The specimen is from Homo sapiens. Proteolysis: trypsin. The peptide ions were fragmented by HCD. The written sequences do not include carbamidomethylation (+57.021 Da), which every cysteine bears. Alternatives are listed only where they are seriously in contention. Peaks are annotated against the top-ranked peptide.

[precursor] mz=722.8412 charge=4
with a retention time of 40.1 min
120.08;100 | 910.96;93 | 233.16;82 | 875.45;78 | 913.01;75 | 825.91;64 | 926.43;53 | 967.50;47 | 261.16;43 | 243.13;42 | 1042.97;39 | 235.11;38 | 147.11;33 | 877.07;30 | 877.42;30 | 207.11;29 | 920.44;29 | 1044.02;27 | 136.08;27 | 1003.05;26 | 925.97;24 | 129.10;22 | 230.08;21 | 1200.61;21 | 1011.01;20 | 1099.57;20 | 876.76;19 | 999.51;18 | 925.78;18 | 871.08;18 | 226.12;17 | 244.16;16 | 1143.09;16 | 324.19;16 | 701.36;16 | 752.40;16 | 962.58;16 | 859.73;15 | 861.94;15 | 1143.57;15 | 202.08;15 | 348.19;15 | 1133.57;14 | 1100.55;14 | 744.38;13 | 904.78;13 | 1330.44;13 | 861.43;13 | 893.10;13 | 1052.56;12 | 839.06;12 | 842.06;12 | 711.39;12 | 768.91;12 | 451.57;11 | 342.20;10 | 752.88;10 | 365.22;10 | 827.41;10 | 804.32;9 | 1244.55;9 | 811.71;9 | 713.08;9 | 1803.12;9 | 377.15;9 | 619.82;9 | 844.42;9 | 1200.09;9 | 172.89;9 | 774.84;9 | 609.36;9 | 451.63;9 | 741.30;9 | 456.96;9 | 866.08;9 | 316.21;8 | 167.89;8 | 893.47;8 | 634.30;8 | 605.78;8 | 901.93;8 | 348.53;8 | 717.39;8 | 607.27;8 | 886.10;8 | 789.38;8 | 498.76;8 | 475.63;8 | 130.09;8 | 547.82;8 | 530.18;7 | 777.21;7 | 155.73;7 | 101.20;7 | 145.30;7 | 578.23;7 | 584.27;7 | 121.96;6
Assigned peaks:
mz,ion
147.11,y_1+ +K
619.82,y_10++
825.91,y_13++ +FQH
861.43,y_14++ +A
925.97,y_15++ +E
1042.97,y_17++ +SM[+15.9949]
261.16,b_2+ +IF
129.10,y_1-H2O+
130.09,y_1-NH3+
233.16,a_2+
377.15,internal FND
120.08,imm. F
Likeliest peptide: IFNDNSLSM[+15.9949]EAFQHRSVSWSQFNK
Posterior probability: 90%
Theoretical neutral mass: 2887.3348 Da | Error: +0.3 ppm | Backbone bonds with an ion: 7 of 23 | From protein: Signal transducer and activator of transcription 6 (STAT6, P42226) | Order taken from the database: I1-F2, N3-L7, S8-M9, F12-H14, R15-N23